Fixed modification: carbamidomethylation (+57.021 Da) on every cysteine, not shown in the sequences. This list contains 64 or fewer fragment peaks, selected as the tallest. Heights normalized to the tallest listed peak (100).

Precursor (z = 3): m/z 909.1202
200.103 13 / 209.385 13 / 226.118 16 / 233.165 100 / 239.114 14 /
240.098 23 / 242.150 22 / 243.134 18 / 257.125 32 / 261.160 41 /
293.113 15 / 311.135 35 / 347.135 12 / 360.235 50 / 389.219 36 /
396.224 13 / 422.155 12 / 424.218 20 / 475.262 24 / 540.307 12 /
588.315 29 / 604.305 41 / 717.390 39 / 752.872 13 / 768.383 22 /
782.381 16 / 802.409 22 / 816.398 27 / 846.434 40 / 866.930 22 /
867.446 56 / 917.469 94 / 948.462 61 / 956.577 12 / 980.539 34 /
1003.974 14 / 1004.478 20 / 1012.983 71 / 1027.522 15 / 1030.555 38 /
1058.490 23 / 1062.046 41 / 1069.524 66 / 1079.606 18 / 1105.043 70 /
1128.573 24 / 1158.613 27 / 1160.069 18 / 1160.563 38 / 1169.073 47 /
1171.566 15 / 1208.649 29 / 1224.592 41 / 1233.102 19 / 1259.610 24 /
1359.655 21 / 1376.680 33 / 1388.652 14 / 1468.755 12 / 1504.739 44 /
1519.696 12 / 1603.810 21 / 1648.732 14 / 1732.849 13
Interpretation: FLQQAIEYEVQW(diox)QIAEIEDGRK - fairly confident
Chemical formula: C122H185N31O40
Calculated mass: 2724.3395 Da
Mass error: -0.3 ppm
Intensity explained: 71%
Cleavages seen: 18 of 21
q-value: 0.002
Protein: Aspartyl/glutamyl-tRNA(Asn/Gln) amidotransferase subunit B (gatB, Q0KFG1)
Residues: 226-247
Species: Cupriavidus necator
Precursor neutral mass: 2724.339 Da
Order taken from the database: F1-L2, G20-K22
Identified fragments: 233.165 a2, 917.469 y8, 1012.983 y16^2+, 1105.043 y18^2+, 1069.524 y17^2+, 948.462 y15^2+, 360.235 y3, 1169.073 y19^2+, 1504.739 y12, 604.305 y5, 261.160 b2, 1224.592 y20-NH3^2+, 846.434 y7, 717.390 y6, 1030.555 y9, 1160.563 y19-NH3^2+, 389.219 b3, 1376.680 y11, 257.125 internal QQ, 588.315 b5, 1158.613 y10, 475.262 y4, 802.409 y13^2+, 242.150 internal LQ, 866.930 y14^2+, 1603.810 y13, 1359.655 y11-NH3, 1004.478 y16-NH3^2+, 1233.102 y20^2+, 1160.069 y19-H2O^2+, 243.134 internal IE, 293.113 internal EY, 1003.974 y16-H2O^2+, 200.103 internal QA, 1732.849 y14, 752.872 y12^2+, 347.135 internal QW(diox), 422.155 internal EYE

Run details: Organism: Cupriavidus necator H16. The sample: strain: H16 (DSM 428); genome: GCA_000009285.2; material: whole cells; setting: chemostat steady state; medium: minimal medium, ammonium limitation (fructose carbon source); dilution rate: 0.20 per hour. Protease used: trypsin. MS/MS on Q Exactive HF, fragmentation by HCD.